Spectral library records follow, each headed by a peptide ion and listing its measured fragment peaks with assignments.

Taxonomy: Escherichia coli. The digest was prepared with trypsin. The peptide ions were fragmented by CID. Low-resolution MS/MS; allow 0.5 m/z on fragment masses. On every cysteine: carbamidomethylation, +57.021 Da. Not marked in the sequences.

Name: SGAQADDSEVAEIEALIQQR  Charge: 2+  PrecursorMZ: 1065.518
431.25 372 y3
544.32 498 y4
657.39 300 y5
728.46 520 y6
857.48 999 y7
899.45 282
914.40 310
942.33 243 b10-H2O
958.13 184 y17++
960.44 457 b10
970.61 628 y8
971.66 160 y8 isotope
979.39 167
1013.48 193 b11-H2O
1017.61 221
1024.92 160
1031.45 222 b11
1033.73 178
1035.31 205
1044.22 162
1047.45 399
1052.83 179
1097.46 178
1099.63 512 y9
1126.62 201
1134.78 167
1160.49 226 b12
1170.69 834 y10
1171.68 257 y10 isotope
1203.84 186
1269.75 360 y11
1273.54 350 b13
1398.80 168 y12
1402.66 267 b14
1473.62 349 b15
1485.82 211 y13
1568.68 159 b16-H2O
1586.80 377 b16
1699.81 488 b17
1700.85 175 b17 isotope
Match probability: 99%

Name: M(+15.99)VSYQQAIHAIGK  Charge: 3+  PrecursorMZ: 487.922
155.04 21
175.19 28
219.08 121 a2
247.16 56 b2
262.10 36
265.09 20
313.15 22
355.40 60 y7++
357.21 24
412.75 23 b7++
419.38 48 y8++
442.30 39
445.72 28
451.77 44
452.54 29
460.33 63
461.37 43
465.79 25
466.80 999
470.25 155
471.18 63
474.53 49
475.87 30
476.62 21
478.82 128
479.60 91
482.23 150 p-H2O+++
525.19 28 y5
526.32 22
564.98 90 y10++
599.77 44
608.49 912 y11++
609.31 99
638.47 20 y6
658.31 79
663.44 28
676.37 28
684.33 43
709.31 36 y7
710.32 51
Match probability: 99%

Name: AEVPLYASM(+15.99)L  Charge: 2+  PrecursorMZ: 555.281
201.13 100 b2
300.14 260 b3
357.77 80
366.15 367 y3
367.17 60 y3 isotope
437.16 926 y4
438.25 172 y4 isotope
466.30 45
489.42 44
500.45 71
501.43 270
506.06 57
510.26 223 b5
511.20 62 b5 isotope
519.17 46
523.32 83
525.67 83
527.00 60
532.30 47
533.41 49
537.20 278
538.20 99
540.46 71
545.46 62
546.18 216 p-H2O++
546.90 148
548.62 86
600.26 219 y5
601.23 60 y5 isotope
665.28 47
673.35 999 b6
674.31 311 b6 isotope
693.99 65
714.44 50
726.10 50
744.38 493 b7
745.37 194 b7 isotope
810.37 668 y7
811.36 265 y7 isotope
831.42 45 b8
Match probability: 99%